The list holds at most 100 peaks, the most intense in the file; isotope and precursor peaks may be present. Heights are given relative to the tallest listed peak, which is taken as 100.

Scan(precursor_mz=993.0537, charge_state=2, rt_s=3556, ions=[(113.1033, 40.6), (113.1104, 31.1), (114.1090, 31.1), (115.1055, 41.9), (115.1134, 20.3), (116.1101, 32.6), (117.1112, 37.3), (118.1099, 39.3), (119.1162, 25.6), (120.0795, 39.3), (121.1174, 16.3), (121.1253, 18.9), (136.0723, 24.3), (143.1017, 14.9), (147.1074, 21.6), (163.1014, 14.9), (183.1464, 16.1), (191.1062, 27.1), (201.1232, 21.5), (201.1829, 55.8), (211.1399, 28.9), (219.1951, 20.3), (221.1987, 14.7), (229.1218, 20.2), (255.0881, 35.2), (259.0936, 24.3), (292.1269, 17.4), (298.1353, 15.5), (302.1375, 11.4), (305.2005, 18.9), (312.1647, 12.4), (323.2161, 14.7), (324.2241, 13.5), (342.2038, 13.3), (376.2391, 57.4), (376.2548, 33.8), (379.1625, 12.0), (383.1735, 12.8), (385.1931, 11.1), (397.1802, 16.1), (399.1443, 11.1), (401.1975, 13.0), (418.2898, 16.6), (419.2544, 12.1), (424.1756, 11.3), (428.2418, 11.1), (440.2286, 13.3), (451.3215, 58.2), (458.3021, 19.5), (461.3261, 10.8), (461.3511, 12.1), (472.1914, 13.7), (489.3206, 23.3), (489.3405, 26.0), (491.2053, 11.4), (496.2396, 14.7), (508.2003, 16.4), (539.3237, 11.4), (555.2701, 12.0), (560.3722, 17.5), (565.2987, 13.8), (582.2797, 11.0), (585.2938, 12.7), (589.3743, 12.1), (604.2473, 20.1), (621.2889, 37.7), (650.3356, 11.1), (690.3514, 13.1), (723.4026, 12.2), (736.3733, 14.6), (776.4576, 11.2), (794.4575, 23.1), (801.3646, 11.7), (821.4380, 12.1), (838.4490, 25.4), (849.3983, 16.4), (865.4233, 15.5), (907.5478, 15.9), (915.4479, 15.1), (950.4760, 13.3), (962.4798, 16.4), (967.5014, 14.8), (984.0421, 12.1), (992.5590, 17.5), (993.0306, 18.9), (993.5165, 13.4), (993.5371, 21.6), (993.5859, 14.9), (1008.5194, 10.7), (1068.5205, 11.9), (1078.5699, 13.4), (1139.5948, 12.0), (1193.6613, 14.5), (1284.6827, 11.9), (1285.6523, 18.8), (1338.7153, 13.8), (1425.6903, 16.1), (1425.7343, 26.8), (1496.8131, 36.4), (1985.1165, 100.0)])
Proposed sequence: (+304.21)-ALASFLFNTEEALVR - 0.90
PTMs: an iTRAQ 8-plex tag on the N-terminus | Calculated monoisotopic mass: 1984.0936 Da | Error: -0.4 ppm | Bonds covered: 7 of 14 | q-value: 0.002
Labelled peaks:
tag reporter	113.1033
tag reporter	113.1104
tag reporter	114.1090
tag reporter	115.1055
tag reporter	115.1134
tag reporter	116.1101
tag reporter	117.1112
tag reporter	118.1099
tag reporter	119.1162
tag reporter	121.1174
b1	376.2548
y4	458.3021
b2	489.3405
b3	560.3722
b5-H2O	776.4576
b5	794.4575
b6	907.5478
prec-H2O 2+	984.0421
y9	1078.5699
y11	1338.7153
y12	1425.7343
prec	1985.1165

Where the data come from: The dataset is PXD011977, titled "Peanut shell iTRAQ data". The material is from Arachis hypogaea. Conditions of this sample: run type: fraction series; material: shell; extract: high-pH reversed-phase peptide fraction; itraq channels: mixed treatment conditions. Digested with trypsin. Instrument used: TripleTOF 5600.